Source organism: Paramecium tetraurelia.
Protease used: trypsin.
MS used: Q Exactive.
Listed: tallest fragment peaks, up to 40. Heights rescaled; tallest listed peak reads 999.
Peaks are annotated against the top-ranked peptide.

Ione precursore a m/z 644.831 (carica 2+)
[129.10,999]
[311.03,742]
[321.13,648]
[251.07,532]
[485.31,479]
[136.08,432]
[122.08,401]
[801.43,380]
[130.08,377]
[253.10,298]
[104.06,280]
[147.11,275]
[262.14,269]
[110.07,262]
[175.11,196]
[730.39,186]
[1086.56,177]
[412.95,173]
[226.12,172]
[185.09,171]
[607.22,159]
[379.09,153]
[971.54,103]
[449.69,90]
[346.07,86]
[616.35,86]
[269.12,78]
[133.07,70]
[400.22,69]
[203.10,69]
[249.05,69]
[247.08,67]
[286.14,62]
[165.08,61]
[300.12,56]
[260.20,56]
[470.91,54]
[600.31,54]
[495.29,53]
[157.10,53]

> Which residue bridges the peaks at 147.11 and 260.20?
Between the peaks lies a gap of 113.09, matching leucine or isoleucine (L/I), for which the residue mass is 113.08.

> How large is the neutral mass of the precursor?
The neutral mass is 1287.647 Da, from (m/z − 1.00728) × 2.

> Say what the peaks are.
y1 +K 147.11 | y2 +L 260.20 | y4 +PQ 485.31 | y5 +M 616.35 | y6 +N 730.39 | y7 +A 801.43 | y9 +GL 971.54 | y10 +D 1086.56 | b2 +TT 203.10 | y1-NH3 130.08 | b2-H2O 185.09 | b3-H2O 300.12 | a2 175.11 | int DGL 286.14

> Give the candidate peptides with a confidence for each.
TTDGLANMPQLK - 99%

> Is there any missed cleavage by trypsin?
No missed cleavages.

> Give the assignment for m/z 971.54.
Identity of m/z 971.54: y9 - the last 9 residues (GLANMPQLK), charge 1+.